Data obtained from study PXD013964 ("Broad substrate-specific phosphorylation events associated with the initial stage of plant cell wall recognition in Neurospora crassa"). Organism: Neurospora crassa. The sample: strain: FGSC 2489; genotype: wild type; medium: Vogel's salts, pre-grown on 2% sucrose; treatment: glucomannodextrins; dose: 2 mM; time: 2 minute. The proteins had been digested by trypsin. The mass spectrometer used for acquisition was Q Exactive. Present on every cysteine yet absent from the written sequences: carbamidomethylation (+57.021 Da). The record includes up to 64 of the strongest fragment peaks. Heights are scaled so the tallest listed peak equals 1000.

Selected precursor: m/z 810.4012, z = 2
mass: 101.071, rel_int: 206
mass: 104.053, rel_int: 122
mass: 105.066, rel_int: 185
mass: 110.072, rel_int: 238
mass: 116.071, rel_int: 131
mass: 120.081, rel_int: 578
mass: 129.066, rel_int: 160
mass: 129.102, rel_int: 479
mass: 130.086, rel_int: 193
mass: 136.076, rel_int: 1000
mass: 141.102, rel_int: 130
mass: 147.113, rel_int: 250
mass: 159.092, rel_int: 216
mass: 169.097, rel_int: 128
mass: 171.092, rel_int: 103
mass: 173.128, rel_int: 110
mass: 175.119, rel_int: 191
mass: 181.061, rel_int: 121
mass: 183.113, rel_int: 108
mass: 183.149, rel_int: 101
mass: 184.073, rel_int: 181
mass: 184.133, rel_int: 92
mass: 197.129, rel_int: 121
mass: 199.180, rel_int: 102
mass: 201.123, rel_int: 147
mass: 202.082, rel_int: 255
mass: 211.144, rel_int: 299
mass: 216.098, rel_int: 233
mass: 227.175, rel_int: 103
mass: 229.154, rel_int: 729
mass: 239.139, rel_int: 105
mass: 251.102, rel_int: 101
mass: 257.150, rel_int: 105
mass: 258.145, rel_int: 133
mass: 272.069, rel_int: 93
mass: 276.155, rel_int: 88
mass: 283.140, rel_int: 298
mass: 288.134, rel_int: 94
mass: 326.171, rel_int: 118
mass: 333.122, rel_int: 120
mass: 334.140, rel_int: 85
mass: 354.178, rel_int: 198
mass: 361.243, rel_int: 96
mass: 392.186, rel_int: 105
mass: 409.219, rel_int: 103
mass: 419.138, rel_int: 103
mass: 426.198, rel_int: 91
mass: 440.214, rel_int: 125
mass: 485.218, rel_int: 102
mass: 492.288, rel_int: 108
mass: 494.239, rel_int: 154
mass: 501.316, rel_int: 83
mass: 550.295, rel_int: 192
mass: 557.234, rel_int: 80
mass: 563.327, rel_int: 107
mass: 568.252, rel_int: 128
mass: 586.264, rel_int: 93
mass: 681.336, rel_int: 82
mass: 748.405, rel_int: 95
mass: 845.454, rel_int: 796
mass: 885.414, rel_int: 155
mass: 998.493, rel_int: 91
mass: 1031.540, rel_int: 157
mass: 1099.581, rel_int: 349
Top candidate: E(+14.02)ISNMWPGQAMTLK
ID confidence: 0.90
Precursor mass error: +1.9 ppm
Share of listed intensity explained: 41%
Cleavages seen: 8 of 13
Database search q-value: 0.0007
Precursor neutral mass: 1618.788 Da
Residues whose order the peaks leave open: E1-I2, S3-M5, G8-Q9, T12-L13
Peak identities: 101.071 = immonium Q, 104.053 = immonium M, 116.071 = a1, 129.102 = y1-H2O, 130.086 = y1-NH3, 147.113 = y1, 159.092 = immonium W, 229.154 = a2, 239.139 = b2-H2O, 257.150 = b2, 283.140 = int PGQ, 326.171 = b3-H2O, 333.122 = int SNM, 354.178 = int PGQA, 361.243 = y3, 440.214 = b4-H2O, 485.218 = int PGQAM, 492.288 = y4, 563.327 = y5, 586.264 = int PGQAMT, 748.405 = y7, 845.454 = y8, 1031.540 = y9